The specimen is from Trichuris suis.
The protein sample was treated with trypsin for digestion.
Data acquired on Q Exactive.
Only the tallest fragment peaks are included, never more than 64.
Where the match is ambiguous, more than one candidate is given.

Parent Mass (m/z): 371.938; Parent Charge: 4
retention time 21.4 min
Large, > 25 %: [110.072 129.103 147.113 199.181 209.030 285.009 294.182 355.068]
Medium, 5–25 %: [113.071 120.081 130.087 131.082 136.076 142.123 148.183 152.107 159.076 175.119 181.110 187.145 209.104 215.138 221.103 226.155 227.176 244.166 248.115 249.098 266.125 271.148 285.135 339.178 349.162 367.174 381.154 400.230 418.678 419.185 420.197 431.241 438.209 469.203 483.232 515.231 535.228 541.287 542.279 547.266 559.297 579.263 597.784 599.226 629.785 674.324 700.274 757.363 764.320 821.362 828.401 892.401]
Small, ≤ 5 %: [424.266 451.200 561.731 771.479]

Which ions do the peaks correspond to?
147.113 y1; 294.182 y2; 431.241 y3; 559.297 y4; 674.324 y5; 821.362 y6; 892.401 y7; 515.231 y8++; 579.263 y10++; 629.785 y11++; 420.197 y11+++; 227.176 b2; 129.103 y1-H2O; 130.087 y1-NH3; 541.287 y4-H2O; 542.279 y4-NH3; 757.363 y6-CH4SO; 828.401 y7-CH4SO; 483.232 y8-CH4SO++; 547.266 y10-CH4SO++; 597.784 y11-CH4SO++; 199.181 a2; 131.082 int. TG-CO; 159.076 int. TG; 181.110 int. AH-CO; 187.145 int. LT-CO; 209.104 int. AH; 215.138 int. LT; 266.125 int. QH; 285.135 int. HF; 367.174 int. TGAH; 381.154 int. DQH; 110.072 Imm-H; 120.081 Imm-F

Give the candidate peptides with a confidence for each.
LLTGAHAM[Oxidation]DQHFK
Certainty: 0.99

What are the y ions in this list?
y1, y2, y3, y4, y5, y6, y7, y8, y10 and y11.

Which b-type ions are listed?
b2.

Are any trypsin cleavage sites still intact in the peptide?
The peptide contains none.

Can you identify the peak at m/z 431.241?
m/z 431.241 is due to y3, that is, the last 3 residues (HFK), charge 1+.